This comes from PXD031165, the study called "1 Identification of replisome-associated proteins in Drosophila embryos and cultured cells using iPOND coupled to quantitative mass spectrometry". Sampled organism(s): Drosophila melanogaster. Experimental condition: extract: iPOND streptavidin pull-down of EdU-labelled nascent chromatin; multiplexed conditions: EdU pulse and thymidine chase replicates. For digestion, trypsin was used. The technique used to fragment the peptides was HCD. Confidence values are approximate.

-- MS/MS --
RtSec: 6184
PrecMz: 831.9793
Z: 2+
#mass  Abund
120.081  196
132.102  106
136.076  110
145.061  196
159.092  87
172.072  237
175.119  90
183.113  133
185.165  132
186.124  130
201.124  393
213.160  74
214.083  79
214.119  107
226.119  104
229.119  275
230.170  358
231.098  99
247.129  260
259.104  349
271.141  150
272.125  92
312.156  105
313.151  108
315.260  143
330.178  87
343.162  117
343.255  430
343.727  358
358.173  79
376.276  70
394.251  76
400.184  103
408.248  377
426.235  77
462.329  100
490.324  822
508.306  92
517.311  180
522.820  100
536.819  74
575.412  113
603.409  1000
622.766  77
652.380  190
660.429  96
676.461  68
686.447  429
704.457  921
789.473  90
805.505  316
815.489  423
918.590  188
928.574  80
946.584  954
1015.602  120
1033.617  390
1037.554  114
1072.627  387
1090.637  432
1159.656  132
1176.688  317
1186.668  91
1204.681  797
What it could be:
- (tmt)-LFLTELSGNVIDL (prob. 0.99)
Modifications: a TMT 6/10/11-plex tag on the N-terminus
Formula: C74[13C]4H128N15[15N]O23
Mass error: -0.1 ppm
Share of listed intensity explained: 77%
Bond coverage: 10 of 12
Peptide ends: one end was not made by the enzyme
Ion assignments: 132.102 y1+; 247.129 y2+; 343.255 b1+; 490.324 b2+; 603.409 b3+; 704.457 b4+; 946.584 b6+; 1033.617 b7+; 1090.637 b8+; 1204.681 b9+; 229.119 y2-H2O+; 686.447 b4-H2O+; 815.489 b5-H2O+; 928.574 b6-H2O+; 1015.602 b7-H2O+; 1072.627 b8-H2O+; 1186.668 b9-H2O+; 315.260 a1+; 462.329 a2+; 575.412 a3+; 676.461 a4+; 918.590 a6+; 1176.688 a9+; 145.061 SG internal; 172.072 GN internal; 183.113 LS-H2O internal; 185.165 VI-CO internal; 186.124 NV-CO internal; 201.124 LS internal; 213.160 VI internal; 214.119 NV internal; 231.098 TE internal; 259.104 SGN internal; 271.141 GNV internal; 358.173 SGNV internal; 120.081 F immonium; 230.170 intact tag